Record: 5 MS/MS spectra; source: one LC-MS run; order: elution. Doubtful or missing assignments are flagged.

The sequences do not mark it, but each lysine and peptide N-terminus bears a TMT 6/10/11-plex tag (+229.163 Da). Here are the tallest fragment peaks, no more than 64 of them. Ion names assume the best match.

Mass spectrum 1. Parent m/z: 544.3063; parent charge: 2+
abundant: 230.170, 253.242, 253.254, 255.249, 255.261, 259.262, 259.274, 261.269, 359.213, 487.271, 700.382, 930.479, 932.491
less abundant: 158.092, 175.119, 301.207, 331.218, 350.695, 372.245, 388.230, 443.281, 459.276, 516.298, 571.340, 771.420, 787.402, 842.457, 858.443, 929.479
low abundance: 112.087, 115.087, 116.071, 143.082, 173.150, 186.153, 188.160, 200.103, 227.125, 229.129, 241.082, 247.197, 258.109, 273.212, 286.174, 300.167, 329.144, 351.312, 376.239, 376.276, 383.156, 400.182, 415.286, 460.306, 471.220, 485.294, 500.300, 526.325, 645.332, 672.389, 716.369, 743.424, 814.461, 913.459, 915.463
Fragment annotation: imm(R-NH3) (112.09), y1-NH3+ (158.09), y1+ (175.12), y2-NH3+ (229.13), whole tag (230.17), a1+ (273.21), y3-NH3+ (300.17), b1+ (301.21), int. AQE (329.14), b2+ (372.25), y4+ (388.23), int. AAQE (400.18), a3+ (415.29), b3+ (443.28), b4+ (571.34), y6+ (645.33), a5+ (672.39), b5+ (700.38), y7+ (716.37), a6+ (743.42), b6+ (771.42), y8+ (787.40), a7+ (814.46), b7+ (842.46)
Top candidate: AAAQEAAAR 99%
Modified residues: only the fixed ones; Calculated monoisotopic mass: 1086.5985 Da

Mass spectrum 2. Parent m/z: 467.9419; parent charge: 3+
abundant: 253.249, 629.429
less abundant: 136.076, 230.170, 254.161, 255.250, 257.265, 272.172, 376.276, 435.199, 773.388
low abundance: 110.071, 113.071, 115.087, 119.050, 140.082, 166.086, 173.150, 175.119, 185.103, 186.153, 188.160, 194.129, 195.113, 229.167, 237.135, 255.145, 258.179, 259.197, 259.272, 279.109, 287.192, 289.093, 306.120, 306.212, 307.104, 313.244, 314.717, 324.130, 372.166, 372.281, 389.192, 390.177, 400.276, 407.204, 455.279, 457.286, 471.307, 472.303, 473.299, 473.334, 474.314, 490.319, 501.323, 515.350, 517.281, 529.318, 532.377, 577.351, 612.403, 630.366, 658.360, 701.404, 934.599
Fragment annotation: whole tag (230.17), y2-NH3++ (258.18), a1+ (259.20), b1+ (287.19), a2+ (372.28), y1+ (376.28), b2+ (400.28), a3+ (501.32), y2-NH3+ (515.35), b3+ (529.32), y2+ (532.38), y3-NH3+ (612.40), y3+ (629.43), a4+ (630.37), b4+ (658.36), precursor++ (701.40), b5+ (773.39)
Top candidate: GIEEDPRK 98%
Modified residues: only the fixed ones; Calculated monoisotopic mass: 1400.8029 Da

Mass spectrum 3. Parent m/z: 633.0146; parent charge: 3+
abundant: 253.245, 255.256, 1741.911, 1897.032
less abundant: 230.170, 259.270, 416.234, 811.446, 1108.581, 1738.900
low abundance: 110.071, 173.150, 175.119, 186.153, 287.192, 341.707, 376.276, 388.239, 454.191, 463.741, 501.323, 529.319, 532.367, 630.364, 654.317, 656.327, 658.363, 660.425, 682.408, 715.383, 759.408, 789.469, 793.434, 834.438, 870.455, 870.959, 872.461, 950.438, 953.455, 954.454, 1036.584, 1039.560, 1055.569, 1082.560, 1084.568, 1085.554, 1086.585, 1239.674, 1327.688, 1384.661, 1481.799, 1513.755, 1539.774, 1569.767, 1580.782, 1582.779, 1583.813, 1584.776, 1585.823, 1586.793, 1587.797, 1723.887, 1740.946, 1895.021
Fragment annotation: y1+ (175.12), whole tag (230.17), a2+ (388.24), b2+ (416.23), a3+ (501.32), b3+ (529.32), a4+ (630.36), b4+ (658.36), y8+ (1239.67), y10+ (1481.80), precursor+ (1897.03)
Top candidate: DALEAM(+15.99)VEFNKR 30%

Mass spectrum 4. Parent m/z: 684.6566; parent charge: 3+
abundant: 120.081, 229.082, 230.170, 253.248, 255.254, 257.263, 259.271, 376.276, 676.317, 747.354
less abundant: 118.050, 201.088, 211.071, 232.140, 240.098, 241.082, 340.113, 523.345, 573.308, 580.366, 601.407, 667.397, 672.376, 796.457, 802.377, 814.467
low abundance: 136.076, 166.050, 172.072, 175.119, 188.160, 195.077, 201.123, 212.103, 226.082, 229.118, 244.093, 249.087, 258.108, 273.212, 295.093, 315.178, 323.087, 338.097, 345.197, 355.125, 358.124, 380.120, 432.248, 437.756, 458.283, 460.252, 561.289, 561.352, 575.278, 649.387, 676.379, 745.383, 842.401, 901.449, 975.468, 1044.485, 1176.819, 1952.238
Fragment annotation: y1+ (175.12), whole tag (230.17), y2+ (232.14), a1+ (273.21), b2+ (432.25), y4+ (460.25), b3+ (561.29), y5+ (575.28), b4+ (676.32), y7+ (745.38), b5+ (747.35), y8-NH3+ (842.40), b7+ (975.47), b8-H2O+ (1044.49)
Top candidate: AMEDAIDSMNGIDLDGR 98%
Modified residues: only the fixed ones; Calculated monoisotopic mass: 2050.9502 Da

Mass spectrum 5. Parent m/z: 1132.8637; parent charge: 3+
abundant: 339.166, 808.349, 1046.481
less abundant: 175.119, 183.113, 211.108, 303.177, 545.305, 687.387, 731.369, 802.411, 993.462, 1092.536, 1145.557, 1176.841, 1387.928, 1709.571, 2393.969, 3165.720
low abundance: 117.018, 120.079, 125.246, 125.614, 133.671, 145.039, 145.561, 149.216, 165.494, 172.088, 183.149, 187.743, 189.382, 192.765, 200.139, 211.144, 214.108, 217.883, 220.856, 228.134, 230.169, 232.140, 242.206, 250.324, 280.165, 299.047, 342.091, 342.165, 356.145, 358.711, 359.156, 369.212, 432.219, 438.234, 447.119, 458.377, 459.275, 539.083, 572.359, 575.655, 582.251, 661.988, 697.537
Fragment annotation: imm(F) (120.08), y1+ (175.12), whole tag (230.17), y5++ (356.15), int. SAAE (359.16), int. PLSA (369.21), b3+ (459.28), b4+ (572.36), y4+ (582.25), b5+ (687.39), b6+ (802.41), y6+ (808.35), b8+ (1046.48), b9+ (1145.56)
Top candidate: TAGIDDEDVIPLSAAELEEEFDPEEYDR 90%
Modified residues: only the fixed ones; Calculated monoisotopic mass: 3395.5619 Da

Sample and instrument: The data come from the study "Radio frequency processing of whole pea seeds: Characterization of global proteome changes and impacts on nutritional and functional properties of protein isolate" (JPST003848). The sample is from Lathyrus oleraceus subsp. oleraceus. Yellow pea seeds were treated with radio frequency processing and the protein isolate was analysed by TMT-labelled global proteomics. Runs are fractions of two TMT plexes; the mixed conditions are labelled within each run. Experimental condition: material: seed protein isolate. The proteins underwent trypsin digestion. Note that the instrument was Q Exactive.